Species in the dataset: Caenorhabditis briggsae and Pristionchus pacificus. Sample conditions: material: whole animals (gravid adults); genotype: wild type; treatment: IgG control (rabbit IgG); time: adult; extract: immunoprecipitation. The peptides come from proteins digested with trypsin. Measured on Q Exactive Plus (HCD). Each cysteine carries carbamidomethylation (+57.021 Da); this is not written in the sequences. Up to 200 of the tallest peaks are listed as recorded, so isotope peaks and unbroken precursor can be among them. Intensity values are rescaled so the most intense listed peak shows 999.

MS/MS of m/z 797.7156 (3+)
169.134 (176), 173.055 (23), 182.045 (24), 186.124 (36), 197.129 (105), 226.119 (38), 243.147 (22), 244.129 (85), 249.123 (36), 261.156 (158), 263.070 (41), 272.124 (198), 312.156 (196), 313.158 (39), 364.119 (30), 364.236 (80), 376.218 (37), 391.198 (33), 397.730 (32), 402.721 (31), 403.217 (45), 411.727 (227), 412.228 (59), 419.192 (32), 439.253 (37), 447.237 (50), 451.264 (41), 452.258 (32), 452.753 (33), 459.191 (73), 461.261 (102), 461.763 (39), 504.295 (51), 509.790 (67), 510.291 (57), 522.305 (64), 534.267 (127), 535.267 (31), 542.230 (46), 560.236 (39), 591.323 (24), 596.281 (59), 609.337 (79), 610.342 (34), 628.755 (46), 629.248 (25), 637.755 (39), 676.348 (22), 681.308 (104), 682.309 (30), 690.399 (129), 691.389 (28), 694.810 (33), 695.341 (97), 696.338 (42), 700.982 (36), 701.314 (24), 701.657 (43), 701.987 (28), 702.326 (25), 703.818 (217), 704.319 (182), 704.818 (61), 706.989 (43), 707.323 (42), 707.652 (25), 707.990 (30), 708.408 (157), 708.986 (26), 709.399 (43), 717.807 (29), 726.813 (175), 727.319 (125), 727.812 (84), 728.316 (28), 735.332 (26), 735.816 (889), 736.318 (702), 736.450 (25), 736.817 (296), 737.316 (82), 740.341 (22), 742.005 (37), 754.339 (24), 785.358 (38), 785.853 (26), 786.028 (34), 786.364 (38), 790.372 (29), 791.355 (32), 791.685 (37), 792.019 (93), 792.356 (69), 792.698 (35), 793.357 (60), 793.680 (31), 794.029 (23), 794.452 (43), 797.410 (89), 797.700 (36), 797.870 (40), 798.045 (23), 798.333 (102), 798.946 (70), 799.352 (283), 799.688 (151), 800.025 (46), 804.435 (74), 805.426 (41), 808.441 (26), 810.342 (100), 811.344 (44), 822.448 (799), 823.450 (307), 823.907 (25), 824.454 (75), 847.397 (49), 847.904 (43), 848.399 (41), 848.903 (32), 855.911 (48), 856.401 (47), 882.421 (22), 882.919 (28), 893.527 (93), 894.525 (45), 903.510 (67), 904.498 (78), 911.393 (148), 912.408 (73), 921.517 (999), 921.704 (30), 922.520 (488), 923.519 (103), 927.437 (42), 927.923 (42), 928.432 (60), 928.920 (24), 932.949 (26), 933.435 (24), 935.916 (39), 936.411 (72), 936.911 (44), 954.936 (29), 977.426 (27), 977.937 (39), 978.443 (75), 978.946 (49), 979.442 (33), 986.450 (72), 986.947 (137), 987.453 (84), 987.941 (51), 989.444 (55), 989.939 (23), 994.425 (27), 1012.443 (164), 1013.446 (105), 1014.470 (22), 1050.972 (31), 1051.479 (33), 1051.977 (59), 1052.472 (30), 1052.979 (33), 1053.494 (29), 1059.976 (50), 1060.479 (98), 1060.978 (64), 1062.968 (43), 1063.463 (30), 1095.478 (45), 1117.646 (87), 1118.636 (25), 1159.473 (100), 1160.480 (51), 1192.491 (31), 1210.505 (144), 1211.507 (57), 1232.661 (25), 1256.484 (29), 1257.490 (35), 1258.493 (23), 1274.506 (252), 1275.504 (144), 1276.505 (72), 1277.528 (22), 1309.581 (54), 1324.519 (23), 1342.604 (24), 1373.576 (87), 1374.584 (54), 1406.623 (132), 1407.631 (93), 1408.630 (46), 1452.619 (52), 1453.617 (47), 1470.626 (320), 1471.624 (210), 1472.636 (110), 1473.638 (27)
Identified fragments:
261.16  y2 +NK
447.24  y3 +W
534.27  y4 +S
681.31  y5 +M(ox)
810.34  y6 +E
911.39  y7 +T
1012.44  y8 +T
1159.47  y9 +M(ox)
1274.51  y10 +D
637.76  y10^2
1373.58  y11 +V
1470.63  y12 +P
735.82  y12^2
785.36  y13^2 +V
1014.47  y18^2
364.24  b3 +LLH
451.26  b4 +S
522.31  b5 +A
609.34  b6 +S
708.41  b7 +V
822.45  b8 +N
411.73  b8^2
921.52  b9 +V
461.26  b9^2
509.79  b10^2 +P
1117.65  b11 +V
1232.66  b12 +D
243.15  y2-H2O
244.13  y2-NH3
847.40  y7-CH4SO
994.43  y8-H2O
1095.48  y9-CH4SO
1210.51  y10-CH4SO
1256.48  y10-H2O
1257.49  y10-NH3
628.76  y10-H2O^2
629.25  y10-NH3^2
1309.58  y11-CH4SO
1406.62  y12-CH4SO
1452.62  y12-H2O
703.82  y12-CH4SO^2
726.81  y12-H2O^2
504.30  b5-H2O
591.32  b6-H2O
690.40  b7-H2O
804.44  b8-H2O
805.43  b8-NH3
402.72  b8-H2O^2
403.22  b8-NH3^2
903.51  b9-H2O
904.50  b9-NH3
452.26  b9-H2O^2
452.75  b9-NH3^2
794.45  a8
893.53  a9
169.13  int. VP-CO
197.13  int. VP
263.07  int. DM(ox)
312.16  int. PVD
364.12  int. DM(ox)T
459.19  int. PVDM(ox)
560.24  int. PVDM(ox)T
313.16  int. PVD iso1
412.23  b8^2 iso1
461.76  b9^2 iso1
510.29  b10^2 iso1
535.27  y4 iso1
610.34  b6 iso1
682.31  y5 iso1
704.32  y12-CH4SO^2 iso1
704.82  y12-CH4SO^2 iso2
727.32  y12-H2O^2 iso1
736.32  y12^2 iso1
736.82  y12^2 iso2
737.32  y12^2 iso3
785.85  y13^2 iso1
811.34  y6 iso1
823.45  b8 iso1
824.45  b8 iso2
848.40  y7-CH4SO iso1
894.53  a9 iso1
922.52  b9 iso1
923.52  b9 iso2
1013.45  y8 iso1
1160.48  y9 iso1
1211.51  y10-CH4SO iso1
1258.49  y10-NH3 iso1
1275.50  y10 iso1
1276.51  y10 iso2
1374.58  y11 iso1
1407.63  y12-CH4SO iso1
1408.63  y12-CH4SO iso2
1453.62  y12-H2O iso1
1471.62  y12 iso1
1472.64  y12 iso2
1473.64  y12 iso3
Leading candidate: LLHSASVNVPVDM(ox)TTEM(ox)SWNK, very high
Mods: oxidation on M13 and oxidation on M17; Formula: C102H163N27O35S2; Error: +0.1 ppm; Matched intensity: 71%; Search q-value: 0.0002; Protein: Uncharacterized protein (WBGene00103107, A0A454XRW9); Protein positions: 948-968; Taxon: Pristionchus pacificus; Order not shown by the fragments: L1-H3, N20-K21